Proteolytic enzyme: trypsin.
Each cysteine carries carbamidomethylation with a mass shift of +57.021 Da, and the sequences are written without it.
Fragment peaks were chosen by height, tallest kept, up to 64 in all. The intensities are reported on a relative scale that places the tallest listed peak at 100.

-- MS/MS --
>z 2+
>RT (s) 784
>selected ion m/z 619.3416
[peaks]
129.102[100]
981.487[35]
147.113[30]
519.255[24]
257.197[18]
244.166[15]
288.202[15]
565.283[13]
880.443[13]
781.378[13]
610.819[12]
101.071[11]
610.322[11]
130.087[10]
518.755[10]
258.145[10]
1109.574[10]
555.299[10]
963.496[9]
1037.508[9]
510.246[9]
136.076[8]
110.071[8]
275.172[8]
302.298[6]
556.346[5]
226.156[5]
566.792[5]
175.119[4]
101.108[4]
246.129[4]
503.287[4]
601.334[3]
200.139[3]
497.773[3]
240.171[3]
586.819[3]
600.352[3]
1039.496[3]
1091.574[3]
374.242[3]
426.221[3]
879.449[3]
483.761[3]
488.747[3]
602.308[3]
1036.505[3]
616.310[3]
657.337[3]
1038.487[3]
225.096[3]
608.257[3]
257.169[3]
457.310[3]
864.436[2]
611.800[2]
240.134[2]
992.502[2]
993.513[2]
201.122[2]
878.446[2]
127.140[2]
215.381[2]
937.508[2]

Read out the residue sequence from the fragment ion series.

Precursor (2+) at m/z 619.3416: neutral mass 1236.669 Da.

Start at 19.018 (water plus a proton) and follow the y series from the C-terminus:
y1 147.113: +128.095 = K
y2 275.172: +128.059 = Q
y3 374.242: +99.070 = V
y4 503.287: +129.045 = E
y6 781.378: +278.091 = a gap that fits D + Y, or F + M, or M + M(+15.99) (order open)
y7 880.443: +99.065 = V
y8 981.487: +101.044 = T
y9 1109.574: +128.087 = K
Interval from the last y ion to the full peptide (MH+): 128.10 = K

b ions, from the N-terminus, starting at a proton (1.007):
b2 257.197: +256.190 = maybe K + K
b4 457.310: +200.113 = a gap that fits L/I + S, or T + V (order open)
b(n) 864.436: +407.126 = a stretch that the mass alone does not identify
b(n) 963.496: +99.060 = V
b(n) 1091.574: +128.078 = Q
Gap between the last b ion and the whole peptide (MH+, less water): 128.09 = K

That gives KKTV{278.091}EVQK; these steps do not settle the rest.

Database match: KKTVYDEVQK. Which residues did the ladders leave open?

The gap of 278.091 is YD, calculated 278.090.
Whole peptide: calculated 1236.671 Da, measured 1236.669.

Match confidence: high, 99%
Fragment assignments: 129.102 y1-H2O | 981.487 y8 | 147.113 y1 | 257.197 b2 | 880.443 y7 | 781.378 y6 | 610.819 parent-NH3++ | 101.071 imm Q | 130.087 y1-NH3 | 258.145 y2-NH3 | 1109.574 y9 | 555.299 y9++ | 963.496 b8 | 136.076 imm Y | 275.172 y2 | 101.108 a1 | 503.287 y4 | 240.171 b2-NH3 | 1091.574 b9 | 374.242 y3 | 457.310 b4 | 864.436 b7